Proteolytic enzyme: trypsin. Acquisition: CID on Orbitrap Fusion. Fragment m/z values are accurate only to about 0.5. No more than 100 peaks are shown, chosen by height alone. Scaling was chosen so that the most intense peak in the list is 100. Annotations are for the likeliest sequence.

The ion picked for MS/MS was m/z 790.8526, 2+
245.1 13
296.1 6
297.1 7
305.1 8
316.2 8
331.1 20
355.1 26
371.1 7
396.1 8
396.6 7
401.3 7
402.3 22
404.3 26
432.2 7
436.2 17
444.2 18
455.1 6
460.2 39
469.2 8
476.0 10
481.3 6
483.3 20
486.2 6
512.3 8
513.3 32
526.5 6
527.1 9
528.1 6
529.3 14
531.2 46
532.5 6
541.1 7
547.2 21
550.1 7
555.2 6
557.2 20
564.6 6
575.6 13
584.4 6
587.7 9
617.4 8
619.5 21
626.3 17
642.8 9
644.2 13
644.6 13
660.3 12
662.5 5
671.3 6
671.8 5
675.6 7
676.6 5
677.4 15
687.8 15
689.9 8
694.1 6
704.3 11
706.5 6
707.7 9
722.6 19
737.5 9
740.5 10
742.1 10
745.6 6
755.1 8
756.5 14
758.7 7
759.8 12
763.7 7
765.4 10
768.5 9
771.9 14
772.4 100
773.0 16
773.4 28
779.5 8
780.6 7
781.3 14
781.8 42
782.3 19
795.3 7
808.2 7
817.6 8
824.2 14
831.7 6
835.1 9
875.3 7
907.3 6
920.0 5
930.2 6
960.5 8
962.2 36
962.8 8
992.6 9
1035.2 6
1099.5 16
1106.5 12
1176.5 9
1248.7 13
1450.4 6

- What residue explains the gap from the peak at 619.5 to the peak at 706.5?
  The interval measures 87.0 and matches serine (S), residue mass 87.0.

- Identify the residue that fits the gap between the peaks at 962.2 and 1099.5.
  The step is 137.3; histidine (H) has residue mass 137.1 and matches it.

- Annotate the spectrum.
  y2-NH3 (245.1) | b3 (297.1) | y3-NH3 (316.2) | y4 (404.3) | y6-NH3 (529.3) | y7 (617.4) | b7 (619.5) | y14^2 (642.8) | y15^2 (671.3) | b8 (706.5) | prec-H2O^2 (781.8) | y9 (875.3) | y10 (962.2) | y11 (1099.5) | b12 (1106.5) | b14 (1248.7)

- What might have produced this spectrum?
  (pyro)-QQGGGAHSEEAAAAASR (prob. 0.99)

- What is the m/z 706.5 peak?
  At m/z 706.5: b8, corresponding to the first 8 residues (QQGGGAHS), charge 1+.

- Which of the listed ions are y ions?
  y4, y7, y9, y10, y11, y14 and y15.